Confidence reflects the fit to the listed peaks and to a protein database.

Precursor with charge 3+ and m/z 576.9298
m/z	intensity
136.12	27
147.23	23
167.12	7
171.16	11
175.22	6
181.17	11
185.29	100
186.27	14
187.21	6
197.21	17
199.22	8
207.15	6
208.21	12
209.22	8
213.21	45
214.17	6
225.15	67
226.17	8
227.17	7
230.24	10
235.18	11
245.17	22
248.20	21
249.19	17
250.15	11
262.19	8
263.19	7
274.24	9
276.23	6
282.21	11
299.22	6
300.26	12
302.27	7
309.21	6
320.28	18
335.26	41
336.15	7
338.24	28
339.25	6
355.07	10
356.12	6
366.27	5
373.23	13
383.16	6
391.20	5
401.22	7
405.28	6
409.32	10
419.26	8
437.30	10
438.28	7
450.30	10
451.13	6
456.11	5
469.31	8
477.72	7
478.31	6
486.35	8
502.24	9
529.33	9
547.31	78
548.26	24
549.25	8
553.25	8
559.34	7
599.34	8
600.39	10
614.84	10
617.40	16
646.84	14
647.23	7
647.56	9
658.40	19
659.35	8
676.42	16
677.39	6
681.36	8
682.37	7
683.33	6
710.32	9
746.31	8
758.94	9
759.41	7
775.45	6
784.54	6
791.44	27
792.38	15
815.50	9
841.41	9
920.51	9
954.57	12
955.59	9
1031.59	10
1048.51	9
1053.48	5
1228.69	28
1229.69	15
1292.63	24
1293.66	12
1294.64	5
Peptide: VLSHPM[+15.9949]QEDEPDSTK
Conf.: very high, 99%
PTMs: oxidation on M6
Chemical formula: C71H113N19O29S
Monoisotopic mass: 1727.7672 Da
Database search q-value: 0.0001
Measured neutral mass: 1727.768 Da
Order not fixed by the main ion series: P5-M6
Assignments:
- y_1, 147.23
- a_2, 185.29
- b_2, 213.21
- y_2-H2O, 230.24
- y_2, 248.20
- y_5²⁺, 274.24
- b_3-H2O, 282.21
- b_3, 300.26
- y_3, 335.26
- b_7²⁺, 405.28
- a_4, 409.32
- b_4-H2O, 419.26
- b_4, 437.30
- y_4, 450.30
- y_5-H2O, 529.33
- y_5, 547.31
- y_5 isotope, 548.26
- y_11²⁺, 646.84
- y_6-H2O, 658.40
- y_6, 676.42
- y_6 isotope, 677.39
- b_6, 681.36
- y_13²⁺, 758.94
- y_7, 791.44
- y_7 isotope, 792.38
- y_14²⁺, 815.50
- y_8, 920.51
- y_9, 1048.51
- b_9, 1053.48
- y_11, 1292.63
- y_11 isotope, 1293.66

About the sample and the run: Species: Apis mellifera. Sample details: material: hemocytes; extract: cell-surface tryptic shaving peptides. The peptides result from digestion with trypsin. Instrument = Orbitrap Exploris 240; fragmentation = HCD. Fragment masses are of low resolution, good to about 0.5 m/z.